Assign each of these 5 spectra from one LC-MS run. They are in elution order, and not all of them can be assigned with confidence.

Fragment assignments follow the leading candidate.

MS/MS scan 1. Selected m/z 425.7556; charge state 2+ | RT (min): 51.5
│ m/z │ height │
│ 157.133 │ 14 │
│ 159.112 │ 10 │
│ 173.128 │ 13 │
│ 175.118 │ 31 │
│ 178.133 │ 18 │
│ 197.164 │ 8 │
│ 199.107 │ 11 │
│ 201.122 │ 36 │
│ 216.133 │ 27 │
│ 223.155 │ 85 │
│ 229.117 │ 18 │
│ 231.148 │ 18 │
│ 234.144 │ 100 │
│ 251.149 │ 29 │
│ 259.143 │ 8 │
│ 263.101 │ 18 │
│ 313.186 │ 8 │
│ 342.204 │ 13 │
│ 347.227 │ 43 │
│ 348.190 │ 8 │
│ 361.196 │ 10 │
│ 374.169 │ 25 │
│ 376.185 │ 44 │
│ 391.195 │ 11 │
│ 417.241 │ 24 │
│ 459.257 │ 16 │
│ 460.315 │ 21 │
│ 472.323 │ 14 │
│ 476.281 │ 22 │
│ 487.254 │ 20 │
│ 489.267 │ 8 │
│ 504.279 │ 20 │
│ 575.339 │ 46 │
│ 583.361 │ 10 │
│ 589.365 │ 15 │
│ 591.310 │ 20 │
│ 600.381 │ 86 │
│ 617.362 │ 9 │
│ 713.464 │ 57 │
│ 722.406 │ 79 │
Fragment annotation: 234.144 is y2; 722.406 is y6; 575.339 is y5; 376.185 is internal-FDL; 347.227 is y3; 201.122 is internal-LS; 216.133 is y2-H2O; 374.169 is b3-NH3; 417.241 is precursor-NH3(2+); 476.281 is a4; 460.315 is y4; 487.254 is b4-NH3; 504.279 is b4; 229.117 is internal-DL; 263.101 is internal-FD; 589.365 is a5; 173.128 is internal-LS-CO; 342.204 is internal-DLL; 391.195 is b3; 617.362 is b5; 489.267 is internal-FDLL; 259.143 is b2-NH3
Rank 1: KFDLLSK [90%]

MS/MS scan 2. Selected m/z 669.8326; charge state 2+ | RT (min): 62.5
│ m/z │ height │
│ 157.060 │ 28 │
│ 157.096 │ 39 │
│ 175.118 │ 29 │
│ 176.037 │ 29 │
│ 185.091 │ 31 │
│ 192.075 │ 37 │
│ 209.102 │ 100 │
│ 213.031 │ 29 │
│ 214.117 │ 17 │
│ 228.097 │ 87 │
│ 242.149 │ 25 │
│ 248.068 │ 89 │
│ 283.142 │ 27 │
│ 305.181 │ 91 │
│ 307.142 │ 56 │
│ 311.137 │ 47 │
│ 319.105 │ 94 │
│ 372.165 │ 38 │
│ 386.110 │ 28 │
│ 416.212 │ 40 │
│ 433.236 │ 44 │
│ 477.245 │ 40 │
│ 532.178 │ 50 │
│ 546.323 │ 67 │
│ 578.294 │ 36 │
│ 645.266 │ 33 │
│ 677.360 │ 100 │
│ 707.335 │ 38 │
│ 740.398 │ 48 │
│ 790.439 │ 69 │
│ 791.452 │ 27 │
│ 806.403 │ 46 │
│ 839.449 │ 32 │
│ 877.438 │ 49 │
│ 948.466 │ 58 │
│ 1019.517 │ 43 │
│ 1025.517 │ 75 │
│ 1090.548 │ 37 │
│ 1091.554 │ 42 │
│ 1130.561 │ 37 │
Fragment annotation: 1025.517 is y9; 740.398 is y6; 157.096 is a2; 839.449 is y7; 185.091 is b2; 175.118 is y1
Rank 1: SPEGEVTTSYIR [80%]

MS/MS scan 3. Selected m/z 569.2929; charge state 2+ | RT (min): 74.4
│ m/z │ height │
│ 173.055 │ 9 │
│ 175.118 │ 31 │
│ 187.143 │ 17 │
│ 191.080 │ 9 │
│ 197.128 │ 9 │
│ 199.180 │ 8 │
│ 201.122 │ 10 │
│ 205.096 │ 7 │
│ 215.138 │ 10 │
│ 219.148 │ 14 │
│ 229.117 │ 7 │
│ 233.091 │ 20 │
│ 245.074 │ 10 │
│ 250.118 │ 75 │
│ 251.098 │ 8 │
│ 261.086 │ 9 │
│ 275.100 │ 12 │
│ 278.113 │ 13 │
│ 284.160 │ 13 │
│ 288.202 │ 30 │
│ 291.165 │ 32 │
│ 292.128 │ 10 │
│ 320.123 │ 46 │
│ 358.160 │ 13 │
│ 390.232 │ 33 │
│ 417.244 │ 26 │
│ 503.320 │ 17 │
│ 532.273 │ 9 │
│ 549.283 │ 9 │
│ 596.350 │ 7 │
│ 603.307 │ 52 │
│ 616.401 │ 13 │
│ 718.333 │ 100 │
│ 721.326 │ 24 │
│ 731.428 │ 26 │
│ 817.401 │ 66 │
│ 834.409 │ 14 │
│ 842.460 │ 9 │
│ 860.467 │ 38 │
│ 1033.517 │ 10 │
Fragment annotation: 250.118 is a2; 860.467 is y8; 390.232 is y4; 291.165 is y3; 731.428 is y7; 503.320 is y5; 358.160 is internal-EDI; 278.113 is b2; 616.401 is y6; 842.460 is y8-H2O; 261.086 is b2-NH3
Rank 1: NYEDIIVGSK [99%]

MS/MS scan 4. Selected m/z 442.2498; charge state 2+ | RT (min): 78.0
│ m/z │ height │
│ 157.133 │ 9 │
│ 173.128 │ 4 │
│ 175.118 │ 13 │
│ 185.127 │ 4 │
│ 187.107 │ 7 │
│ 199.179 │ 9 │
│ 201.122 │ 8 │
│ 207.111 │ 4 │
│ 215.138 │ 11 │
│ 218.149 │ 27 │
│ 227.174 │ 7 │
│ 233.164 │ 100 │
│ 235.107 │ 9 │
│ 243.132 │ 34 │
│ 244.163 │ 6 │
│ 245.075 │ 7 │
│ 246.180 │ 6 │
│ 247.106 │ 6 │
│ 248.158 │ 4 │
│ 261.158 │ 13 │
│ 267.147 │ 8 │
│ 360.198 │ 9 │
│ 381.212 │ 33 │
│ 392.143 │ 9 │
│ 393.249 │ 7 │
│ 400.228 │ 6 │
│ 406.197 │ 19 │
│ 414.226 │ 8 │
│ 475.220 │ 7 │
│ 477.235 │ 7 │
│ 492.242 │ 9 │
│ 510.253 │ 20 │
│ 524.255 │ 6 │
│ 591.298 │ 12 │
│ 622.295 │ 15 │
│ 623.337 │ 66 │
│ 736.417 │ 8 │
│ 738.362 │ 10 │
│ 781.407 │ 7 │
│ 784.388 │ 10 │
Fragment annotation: -
Rank 1: no reliable match

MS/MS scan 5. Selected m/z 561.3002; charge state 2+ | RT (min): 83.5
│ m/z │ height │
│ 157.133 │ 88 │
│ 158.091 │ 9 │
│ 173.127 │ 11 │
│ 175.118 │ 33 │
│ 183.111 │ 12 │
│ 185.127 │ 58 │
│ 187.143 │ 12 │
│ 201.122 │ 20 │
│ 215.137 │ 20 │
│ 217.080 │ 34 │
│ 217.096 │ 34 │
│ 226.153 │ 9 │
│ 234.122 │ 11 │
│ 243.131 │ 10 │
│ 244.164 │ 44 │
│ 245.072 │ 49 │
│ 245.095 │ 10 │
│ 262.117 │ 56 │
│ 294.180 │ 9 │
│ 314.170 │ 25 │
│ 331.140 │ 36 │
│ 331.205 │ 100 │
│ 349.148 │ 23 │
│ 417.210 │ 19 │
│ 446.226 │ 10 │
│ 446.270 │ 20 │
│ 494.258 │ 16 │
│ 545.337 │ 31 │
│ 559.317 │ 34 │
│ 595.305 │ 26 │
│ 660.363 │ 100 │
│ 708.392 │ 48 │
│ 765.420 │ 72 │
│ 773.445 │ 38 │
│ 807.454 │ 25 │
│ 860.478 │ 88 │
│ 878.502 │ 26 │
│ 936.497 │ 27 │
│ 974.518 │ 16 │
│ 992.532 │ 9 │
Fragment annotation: 660.363 is y6; 860.478 is y8; 262.117 is b2; 773.445 is y7; 331.140 is b3-H2O; 559.317 is y5; 175.118 is y1; 349.148 is b3; 974.518 is y9; 234.122 is a2; 158.091 is y1-NH3
Rank 1: FNSLTVDGIR [98%]

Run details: Peptides were produced with trypsin as the protease. MS instrument: Q Exactive.